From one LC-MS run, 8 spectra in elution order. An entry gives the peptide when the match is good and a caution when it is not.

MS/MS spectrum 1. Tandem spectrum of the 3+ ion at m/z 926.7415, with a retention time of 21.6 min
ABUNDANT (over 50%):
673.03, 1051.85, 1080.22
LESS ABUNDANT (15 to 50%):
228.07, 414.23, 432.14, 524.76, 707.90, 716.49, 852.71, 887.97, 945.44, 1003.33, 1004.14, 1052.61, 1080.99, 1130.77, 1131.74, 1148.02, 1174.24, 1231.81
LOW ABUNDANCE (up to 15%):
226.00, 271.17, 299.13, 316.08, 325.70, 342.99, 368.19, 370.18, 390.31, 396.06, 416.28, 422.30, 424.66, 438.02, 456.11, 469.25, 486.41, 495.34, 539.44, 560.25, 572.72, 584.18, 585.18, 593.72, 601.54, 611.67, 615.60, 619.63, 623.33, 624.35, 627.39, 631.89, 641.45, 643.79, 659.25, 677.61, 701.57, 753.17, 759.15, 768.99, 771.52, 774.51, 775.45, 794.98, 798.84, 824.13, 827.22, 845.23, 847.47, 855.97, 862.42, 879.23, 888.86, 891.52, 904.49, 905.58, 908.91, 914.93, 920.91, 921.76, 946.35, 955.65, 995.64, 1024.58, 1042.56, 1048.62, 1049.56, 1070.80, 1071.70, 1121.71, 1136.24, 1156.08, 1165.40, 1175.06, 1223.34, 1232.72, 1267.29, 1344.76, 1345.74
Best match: SGTADSTGPN[+0.9840]DAGSGASPGAAGSGPTSGDKSR - 98%
Intensity explained: 53%
Precursor neutral mass: 2777.203 Da
Order not fixed by the main ion series: S1-T3, S14-A16, G22-S23, P25-D29, K30-R32
Annotation: [(390.31, "y3"), (847.47, "y8"), (904.49, "y9"), (1048.62, "y11"), (524.76, "y11++"), (560.25, "y12++"), (624.35, "y14++"), (1344.76, "y15"), (673.03, "y15++"), (716.49, "y16++"), (824.13, "y19++"), (852.71, "y20++"), (887.97, "y21++"), (945.44, "y22++"), (1003.33, "y23++"), (1051.85, "y24++"), (701.57, "y24+++"), (1080.22, "y25++"), (1130.77, "y26++"), (1174.24, "y27++"), (1231.81, "y28++"), (1267.29, "y29++"), (845.23, "y29+++"), (432.14, "b5"), (794.98, "b19++"), (1042.56, "y24-H2O++"), (228.07, "b3-H2O"), (299.13, "b4-H2O"), (414.23, "b5-H2O"), (659.25, "b8-H2O"), (1049.56, "y11 isotope")]

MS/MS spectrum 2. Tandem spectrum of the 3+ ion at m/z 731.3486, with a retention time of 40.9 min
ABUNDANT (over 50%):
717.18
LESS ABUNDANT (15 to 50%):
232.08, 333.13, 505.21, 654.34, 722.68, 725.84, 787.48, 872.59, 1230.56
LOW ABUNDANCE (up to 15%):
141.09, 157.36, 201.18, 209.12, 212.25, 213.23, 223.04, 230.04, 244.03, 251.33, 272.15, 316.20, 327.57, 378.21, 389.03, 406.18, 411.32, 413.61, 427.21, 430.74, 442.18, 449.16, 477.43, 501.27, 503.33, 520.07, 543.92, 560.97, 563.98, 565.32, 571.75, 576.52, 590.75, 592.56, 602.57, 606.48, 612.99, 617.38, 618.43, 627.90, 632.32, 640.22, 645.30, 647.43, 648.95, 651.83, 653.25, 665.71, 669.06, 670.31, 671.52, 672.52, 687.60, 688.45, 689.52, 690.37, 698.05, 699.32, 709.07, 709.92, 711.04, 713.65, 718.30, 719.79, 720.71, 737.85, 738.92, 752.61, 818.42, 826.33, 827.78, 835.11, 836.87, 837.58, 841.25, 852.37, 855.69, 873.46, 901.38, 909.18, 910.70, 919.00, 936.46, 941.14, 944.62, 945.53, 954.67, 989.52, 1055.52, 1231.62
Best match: [+43.0058]-GPNHAVVTAC[+57.0215]STGAHAIGDASR - 60%
Precursor neutral mass: 2191.024 Da
Annotation: [(333.13, "y3"), (505.21, "y5"), (826.33, "y8"), (1055.52, "y11"), (571.75, "y12++"), (651.83, "y13++"), (687.60, "y14++"), (737.85, "y15++"), (787.48, "y16++"), (836.87, "y17++"), (872.59, "y18++"), (941.14, "y19++"), (627.90, "y19+++"), (698.05, "y21+++"), (449.16, "b4"), (520.07, "b5"), (936.46, "y10-H2O")]

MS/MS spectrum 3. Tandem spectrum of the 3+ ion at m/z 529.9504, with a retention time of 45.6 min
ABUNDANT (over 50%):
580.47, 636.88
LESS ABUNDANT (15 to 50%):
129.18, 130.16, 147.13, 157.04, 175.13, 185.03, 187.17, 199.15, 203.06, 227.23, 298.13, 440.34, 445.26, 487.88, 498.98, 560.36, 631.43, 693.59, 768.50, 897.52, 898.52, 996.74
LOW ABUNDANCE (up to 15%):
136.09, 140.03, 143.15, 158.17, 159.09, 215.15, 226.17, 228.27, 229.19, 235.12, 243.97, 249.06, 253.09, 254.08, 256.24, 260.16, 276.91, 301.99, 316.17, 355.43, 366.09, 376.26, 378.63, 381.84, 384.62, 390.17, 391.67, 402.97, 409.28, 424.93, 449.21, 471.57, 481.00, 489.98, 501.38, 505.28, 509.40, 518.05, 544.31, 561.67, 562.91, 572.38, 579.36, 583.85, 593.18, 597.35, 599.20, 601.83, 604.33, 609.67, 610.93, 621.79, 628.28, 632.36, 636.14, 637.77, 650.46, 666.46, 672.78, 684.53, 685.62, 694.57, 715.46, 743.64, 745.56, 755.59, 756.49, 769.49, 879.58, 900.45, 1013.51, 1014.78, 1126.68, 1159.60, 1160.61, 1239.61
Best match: TTLLYVEHAN[+0.9840]GQIK - 99%
Intensity explained: 51%
Precursor neutral mass: 1586.829 Da
Order not fixed by the main ion series: G11-Q12
Annotation: [(147.13, "y1"), (260.16, "y2"), (445.26, "y4"), (560.36, "y5"), (631.43, "y6"), (768.50, "y7"), (384.62, "y7++"), (897.52, "y8"), (449.21, "y8++"), (498.98, "y9++"), (1159.60, "y10"), (580.47, "y10++"), (636.88, "y11++"), (693.59, "y12++"), (203.06, "b2"), (316.17, "b3"), (572.38, "b10++"), (129.18, "y1-H2O"), (130.16, "y1-NH3"), (440.34, "y8-H2O++"), (684.53, "y12-H2O++"), (175.13, "a2"), (136.09, "imm(Y)"), (632.36, "y6 isotope"), (769.49, "y7 isotope"), (898.52, "y8 isotope"), (1160.61, "y10 isotope")]

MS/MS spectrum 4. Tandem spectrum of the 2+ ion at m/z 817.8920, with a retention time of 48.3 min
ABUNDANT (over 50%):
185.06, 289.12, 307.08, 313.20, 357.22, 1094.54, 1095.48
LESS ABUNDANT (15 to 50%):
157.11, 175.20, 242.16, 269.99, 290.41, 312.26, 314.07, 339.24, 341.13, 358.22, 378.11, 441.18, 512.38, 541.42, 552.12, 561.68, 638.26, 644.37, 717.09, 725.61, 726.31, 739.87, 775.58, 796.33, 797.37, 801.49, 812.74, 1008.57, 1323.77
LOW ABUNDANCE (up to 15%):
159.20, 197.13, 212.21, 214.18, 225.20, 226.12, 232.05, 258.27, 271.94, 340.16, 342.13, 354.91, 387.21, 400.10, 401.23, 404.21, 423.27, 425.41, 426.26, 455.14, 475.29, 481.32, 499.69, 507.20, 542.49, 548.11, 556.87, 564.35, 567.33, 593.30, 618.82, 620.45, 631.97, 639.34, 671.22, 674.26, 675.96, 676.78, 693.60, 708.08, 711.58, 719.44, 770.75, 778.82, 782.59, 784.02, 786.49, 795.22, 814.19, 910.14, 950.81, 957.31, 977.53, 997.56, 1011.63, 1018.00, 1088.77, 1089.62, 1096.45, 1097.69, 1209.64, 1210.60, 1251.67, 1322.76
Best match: AIQLDPNSASAYN[+0.9840]NR - 90%; else AIQLDPNSASAYNN[+0.9840]R - 5%
Intensity explained: 25%
Precursor neutral mass: 1633.769 Da
Order not fixed by the main ion series: P6-S8, A9-A11
Annotation (top candidate): [(175.20, "y1"), (289.12, "y2"), (404.21, "y3"), (567.33, "y4"), (796.33, "y7"), (1094.54, "y10"), (1209.64, "y11"), (1322.76, "y12"), (782.59, "y14++"), (185.06, "b2"), (313.20, "b3"), (541.42, "b5"), (387.21, "y3-NH3"), (157.11, "a2 or y1-H2O"), (620.45, "b6-H2O or y5-H2O"), (638.26, "y5 or b6"), (997.56, "b10 or y9")]

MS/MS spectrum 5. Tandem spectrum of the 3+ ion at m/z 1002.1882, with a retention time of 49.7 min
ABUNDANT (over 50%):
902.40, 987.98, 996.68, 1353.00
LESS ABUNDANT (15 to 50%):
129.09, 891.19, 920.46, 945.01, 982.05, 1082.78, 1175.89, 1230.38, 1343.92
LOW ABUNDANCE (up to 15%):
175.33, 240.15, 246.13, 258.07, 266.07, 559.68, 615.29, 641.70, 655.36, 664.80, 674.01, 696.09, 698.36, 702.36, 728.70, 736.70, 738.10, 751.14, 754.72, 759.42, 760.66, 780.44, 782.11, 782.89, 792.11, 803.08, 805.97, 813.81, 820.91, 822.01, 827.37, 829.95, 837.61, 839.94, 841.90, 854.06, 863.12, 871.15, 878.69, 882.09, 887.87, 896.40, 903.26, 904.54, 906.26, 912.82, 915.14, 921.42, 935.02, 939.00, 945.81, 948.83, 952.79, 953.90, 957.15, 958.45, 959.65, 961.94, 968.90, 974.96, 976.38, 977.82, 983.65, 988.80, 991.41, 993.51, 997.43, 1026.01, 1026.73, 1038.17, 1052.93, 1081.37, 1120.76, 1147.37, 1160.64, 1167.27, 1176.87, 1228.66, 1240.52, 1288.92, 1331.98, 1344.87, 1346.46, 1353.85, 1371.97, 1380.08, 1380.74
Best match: EK[+43.0058]PQEGEIVAVGPGARDEQGRVNALDVK - 40%; else [+43.0058]-EKPQEGEIVAVGPGARDEQGRVNALDVK - 15%
Precursor neutral mass: 3003.543 Da
Annotation (top candidate): [(246.13, "y2"), (1228.66, "y11"), (863.12, "y16++"), (891.19, "y17++"), (976.38, "y19++"), (1026.01, "y20++"), (1082.78, "y21++"), (1175.89, "y23++"), (1240.52, "y24++"), (1353.00, "y26++"), (902.40, "y26+++"), (655.36, "b5"), (1230.38, "b23++"), (820.91, "b23+++"), (920.46, "b26+++"), (129.09, "y1-H2O"), (854.06, "y16-H2O++"), (896.40, "y8-H2O or y26-H2O+++"), (953.90, "b18++ or b27+++"), (1343.92, "y12 or y26-H2O++")]

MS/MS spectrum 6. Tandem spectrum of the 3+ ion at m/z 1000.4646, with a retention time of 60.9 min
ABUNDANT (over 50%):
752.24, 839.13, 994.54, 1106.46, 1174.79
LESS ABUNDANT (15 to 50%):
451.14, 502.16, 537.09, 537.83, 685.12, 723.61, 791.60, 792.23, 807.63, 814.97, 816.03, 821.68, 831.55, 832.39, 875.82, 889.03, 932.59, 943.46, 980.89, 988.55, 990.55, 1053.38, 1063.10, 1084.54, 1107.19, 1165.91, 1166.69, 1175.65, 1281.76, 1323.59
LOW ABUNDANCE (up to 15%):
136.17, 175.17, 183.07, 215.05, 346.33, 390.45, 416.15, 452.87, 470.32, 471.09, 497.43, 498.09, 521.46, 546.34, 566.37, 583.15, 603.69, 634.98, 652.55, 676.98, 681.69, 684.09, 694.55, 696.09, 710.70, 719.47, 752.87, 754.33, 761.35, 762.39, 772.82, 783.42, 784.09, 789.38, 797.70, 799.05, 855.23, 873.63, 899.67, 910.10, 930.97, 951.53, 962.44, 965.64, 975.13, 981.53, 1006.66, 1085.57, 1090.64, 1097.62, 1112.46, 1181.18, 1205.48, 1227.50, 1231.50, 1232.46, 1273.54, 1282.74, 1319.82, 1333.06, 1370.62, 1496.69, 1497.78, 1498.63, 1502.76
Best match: GFMTTIHSYTN[+0.9840]DQPSLDQMHKDLYR - 80%; else GFMTTIHSYTNDQ[+0.9840]PSLDQMHKDLYR - 10%
Precursor neutral mass: 2998.372 Da
Annotation (top candidate): [(175.17, "y1"), (451.14, "y3"), (566.37, "y4"), (694.55, "y5"), (831.55, "y6"), (962.44, "y7"), (1090.64, "y8"), (1205.48, "y9"), (1502.76, "y12"), (752.24, "y12++"), (873.63, "y14++"), (930.97, "y15++"), (1063.10, "y17++"), (1106.46, "y18++"), (1174.79, "y19++"), (1231.50, "y20++"), (821.68, "y20+++"), (1281.76, "y21++"), (1497.78, "b13"), (889.03, "b16-H2O++ or y22+++"), (981.53, "y16++ or y24+++"), (994.54, "p-H2O+++"), (136.17, "imm(Y)"), (1498.63, "b13 isotope")]

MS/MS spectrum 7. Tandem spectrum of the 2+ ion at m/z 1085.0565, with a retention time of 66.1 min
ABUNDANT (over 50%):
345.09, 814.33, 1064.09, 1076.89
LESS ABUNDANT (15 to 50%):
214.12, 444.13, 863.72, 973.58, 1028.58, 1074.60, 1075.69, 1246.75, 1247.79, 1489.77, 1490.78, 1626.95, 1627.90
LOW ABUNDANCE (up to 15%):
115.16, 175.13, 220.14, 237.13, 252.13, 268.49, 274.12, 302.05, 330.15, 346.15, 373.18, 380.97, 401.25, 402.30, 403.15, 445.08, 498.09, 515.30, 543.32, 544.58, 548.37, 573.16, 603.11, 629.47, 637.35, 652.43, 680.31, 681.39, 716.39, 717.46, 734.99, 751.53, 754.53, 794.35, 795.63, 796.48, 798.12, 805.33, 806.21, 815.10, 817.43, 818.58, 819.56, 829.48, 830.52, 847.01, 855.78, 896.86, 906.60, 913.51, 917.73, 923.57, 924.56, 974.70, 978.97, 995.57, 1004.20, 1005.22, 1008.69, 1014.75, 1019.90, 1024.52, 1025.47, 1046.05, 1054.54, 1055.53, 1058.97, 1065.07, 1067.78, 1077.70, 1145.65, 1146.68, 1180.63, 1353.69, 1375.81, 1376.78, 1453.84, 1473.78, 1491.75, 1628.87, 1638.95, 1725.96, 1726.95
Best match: [+43.0058]-AVMVVHNETATGVTSNIGAVR - 85%
Intensity explained: 56%
Precursor neutral mass: 2168.098 Da
Order not fixed by the main ion series: M3-V4, G12-V13, N16-I17, G18-A19
Annotation: [(175.13, "y1"), (274.12, "y2"), (402.30, "y4"), (629.47, "y6"), (716.39, "y7"), (817.43, "y8"), (973.58, "y10"), (1074.60, "y11"), (1145.65, "y12"), (1246.75, "y13"), (1375.81, "y14"), (1489.77, "y15"), (1626.95, "y16"), (814.33, "y16++"), (1725.96, "y17"), (863.72, "y17++"), (978.97, "y19++"), (115.16, "b1"), (214.12, "b2"), (444.13, "b4"), (543.32, "b5"), (680.31, "b6"), (794.35, "b7"), (923.57, "b8"), (1024.52, "b9"), (1453.84, "b14"), (652.43, "a6"), (345.09, "b3 or y3"), (1076.89, "p-NH3++"), (403.15, "y4 isotope"), (445.08, "b4 isotope"), (681.39, "b6 isotope"), (974.70, "y10 isotope"), (1025.47, "b9 isotope"), (1146.68, "y12 isotope"), (1247.79, "y13 isotope"), (1490.78, "y15 isotope")]

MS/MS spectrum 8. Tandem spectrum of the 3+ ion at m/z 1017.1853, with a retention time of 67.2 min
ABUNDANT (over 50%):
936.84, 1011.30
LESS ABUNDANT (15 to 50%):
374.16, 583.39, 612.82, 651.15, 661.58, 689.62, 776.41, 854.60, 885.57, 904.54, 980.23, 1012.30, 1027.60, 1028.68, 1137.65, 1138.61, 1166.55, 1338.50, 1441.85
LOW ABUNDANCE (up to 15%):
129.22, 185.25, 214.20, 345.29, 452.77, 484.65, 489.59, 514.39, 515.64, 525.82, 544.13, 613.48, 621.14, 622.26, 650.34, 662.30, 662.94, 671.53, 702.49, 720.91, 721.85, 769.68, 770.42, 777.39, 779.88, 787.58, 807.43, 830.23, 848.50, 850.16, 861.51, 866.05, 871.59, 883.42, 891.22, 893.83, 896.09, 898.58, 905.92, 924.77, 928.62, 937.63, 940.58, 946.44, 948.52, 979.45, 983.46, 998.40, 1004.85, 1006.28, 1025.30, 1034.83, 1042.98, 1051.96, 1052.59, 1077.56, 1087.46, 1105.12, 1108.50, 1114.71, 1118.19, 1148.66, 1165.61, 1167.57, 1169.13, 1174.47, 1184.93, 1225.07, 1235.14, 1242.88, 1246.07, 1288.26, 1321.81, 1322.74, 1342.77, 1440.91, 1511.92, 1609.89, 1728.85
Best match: VLFEGRPLDGASVVATDGVNFKSEADQAR as its M+1 isotope - 80%
Precursor neutral mass: 3048.534 Da (M+1 peak)
Annotation: [(374.16, "y3"), (689.62, "y6"), (345.29, "y6++"), (776.41, "y7"), (904.54, "y8"), (452.77, "y8++"), (1165.61, "y10"), (583.39, "y10++"), (1321.81, "y12"), (661.58, "y12++"), (769.68, "y14++"), (983.46, "y19++"), (1174.47, "y23++"), (946.44, "y27+++"), (702.49, "b6"), (1027.60, "b9"), (514.39, "b9++"), (1242.88, "b12"), (622.26, "b12++"), (1440.91, "b14"), (720.91, "b14++"), (1511.92, "b15"), (807.43, "b16++"), (1338.50, "b26++"), (1148.66, "y10-NH3"), (185.25, "a2"), (777.39, "y7 isotope"), (1028.68, "b9 isotope"), (1322.74, "y12 isotope")]

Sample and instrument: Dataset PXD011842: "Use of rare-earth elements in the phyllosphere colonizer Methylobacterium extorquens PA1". The biological material was derived from Methylorubrum extorquens PA1. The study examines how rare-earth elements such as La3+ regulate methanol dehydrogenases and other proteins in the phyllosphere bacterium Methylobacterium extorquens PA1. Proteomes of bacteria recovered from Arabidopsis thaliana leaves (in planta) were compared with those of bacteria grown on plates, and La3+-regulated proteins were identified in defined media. Sample conditions: strain: PA1; material: bacterial cells. The digesting enzyme was trypsin. Instrument used: Orbitrap Fusion. Fragmentation used: HCD. Fragment masses are of low resolution, good to about 0.5 m/z.